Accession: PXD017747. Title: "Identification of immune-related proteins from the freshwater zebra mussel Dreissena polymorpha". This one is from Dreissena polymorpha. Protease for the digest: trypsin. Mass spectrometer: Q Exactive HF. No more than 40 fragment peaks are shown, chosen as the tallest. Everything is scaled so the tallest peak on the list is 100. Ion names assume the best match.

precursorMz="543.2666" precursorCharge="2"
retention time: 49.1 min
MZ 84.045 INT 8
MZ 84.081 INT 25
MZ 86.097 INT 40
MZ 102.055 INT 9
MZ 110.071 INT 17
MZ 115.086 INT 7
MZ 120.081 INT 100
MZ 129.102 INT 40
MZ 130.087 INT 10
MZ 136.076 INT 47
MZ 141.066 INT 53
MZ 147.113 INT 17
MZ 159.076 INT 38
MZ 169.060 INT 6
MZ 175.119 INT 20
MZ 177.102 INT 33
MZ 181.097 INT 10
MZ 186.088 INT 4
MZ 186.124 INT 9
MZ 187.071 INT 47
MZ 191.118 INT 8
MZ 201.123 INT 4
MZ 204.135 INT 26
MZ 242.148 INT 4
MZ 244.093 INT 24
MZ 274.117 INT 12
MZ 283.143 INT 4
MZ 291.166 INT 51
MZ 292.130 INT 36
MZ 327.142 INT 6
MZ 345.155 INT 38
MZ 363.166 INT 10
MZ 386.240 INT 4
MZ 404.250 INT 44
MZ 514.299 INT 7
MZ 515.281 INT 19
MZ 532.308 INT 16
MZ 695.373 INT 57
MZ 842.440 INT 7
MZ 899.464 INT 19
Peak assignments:
y1+	147.11
y2+	204.14
y3+	291.17
y4+	404.25
y5+	532.31
y6+	695.37
y7+	842.44
y8+	899.46
b2+	187.07
b3+	244.09
y1-H2O+	129.10
y1-NH3+	130.09
y2-H2O+	186.12
y4-H2O+	386.24
y5-H2O+	514.30
y5-NH3+	515.28
b2-H2O+	169.06
a2+	159.08
internal LS	201.12
internal QL	242.15
internal YQ	292.13
Imm-Q-NH3	84.05
Imm-K-NH3	84.08
Imm-L/I	86.10
Imm-F	120.08
Imm-Y	136.08
Assignment: ADGFYQLSGK (firm, 99%)
Modifications: none | Elemental formula: C49H72N12O16 | Calculated mass: 1084.5189 Da | Error: -0.3 ppm | Intensity explained: 75% | Bonds covered: 8 of 9 | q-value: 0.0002 | Precursor neutral mass: 1084.519 Da | Residues whose order the peaks leave open: A1-D2